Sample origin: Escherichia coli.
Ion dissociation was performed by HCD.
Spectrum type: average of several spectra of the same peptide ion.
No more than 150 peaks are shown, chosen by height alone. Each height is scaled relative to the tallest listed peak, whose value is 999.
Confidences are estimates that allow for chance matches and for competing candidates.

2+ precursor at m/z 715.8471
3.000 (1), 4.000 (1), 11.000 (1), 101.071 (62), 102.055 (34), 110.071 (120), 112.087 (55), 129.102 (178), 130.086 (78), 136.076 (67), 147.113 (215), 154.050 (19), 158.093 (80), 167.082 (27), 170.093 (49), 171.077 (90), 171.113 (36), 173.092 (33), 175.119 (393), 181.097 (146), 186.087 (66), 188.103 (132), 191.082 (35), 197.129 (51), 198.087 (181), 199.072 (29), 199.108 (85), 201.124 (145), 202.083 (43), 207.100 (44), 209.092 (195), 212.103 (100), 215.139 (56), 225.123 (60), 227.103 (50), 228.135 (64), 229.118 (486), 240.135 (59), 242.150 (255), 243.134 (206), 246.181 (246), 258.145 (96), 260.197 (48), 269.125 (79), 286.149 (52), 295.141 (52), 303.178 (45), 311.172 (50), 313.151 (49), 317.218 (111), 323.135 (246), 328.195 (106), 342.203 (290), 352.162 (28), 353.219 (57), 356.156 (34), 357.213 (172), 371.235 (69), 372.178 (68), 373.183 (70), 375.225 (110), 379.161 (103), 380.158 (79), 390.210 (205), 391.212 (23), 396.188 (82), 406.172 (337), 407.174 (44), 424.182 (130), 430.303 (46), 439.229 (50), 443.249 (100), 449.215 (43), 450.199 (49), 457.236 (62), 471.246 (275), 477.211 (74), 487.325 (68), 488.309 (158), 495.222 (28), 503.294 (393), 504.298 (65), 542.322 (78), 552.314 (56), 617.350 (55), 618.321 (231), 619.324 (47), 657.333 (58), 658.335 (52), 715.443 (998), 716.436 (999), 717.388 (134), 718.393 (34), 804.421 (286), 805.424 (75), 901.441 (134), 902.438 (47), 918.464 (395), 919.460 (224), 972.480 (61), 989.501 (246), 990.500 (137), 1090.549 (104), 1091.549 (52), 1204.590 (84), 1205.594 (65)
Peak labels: 175.12 y1, 303.18 y2, 390.21 y3, 503.29 y4, 618.32 y5, 804.42 y7, 918.46 y8, 989.50 y9, 1090.55 y10, 1204.59 y11, 227.10 b2, 158.09 y1-NH3, 286.15 y2-NH3, 373.18 y3-NH3, 901.44 y8-NH3, 972.48 y9-NH3, 209.09 b2-H2O, 323.14 b3-H2O, 424.18 b4-H2O, 495.22 b5-H2O, 102.06 a1, 199.11 a2, 313.15 a3, 101.07 immonium Q, 112.09 immonium R-NH3, 391.21 y3 13C, 504.30 y4 13C, 619.32 y5 13C, 805.42 y7 13C, 902.44 y8-NH3 13C, 919.46 y8 13C, 990.50 y9 13C, 1091.55 y10 13C, 1205.59 y11 13C
Leading candidate: EPNTANSVDISQR (prob. 99%)
PTMs: none | Matched intensity: 34% | From protein: Flagella synthesis protein FlgN (flgN, P43533) | Taxon: Escherichia coli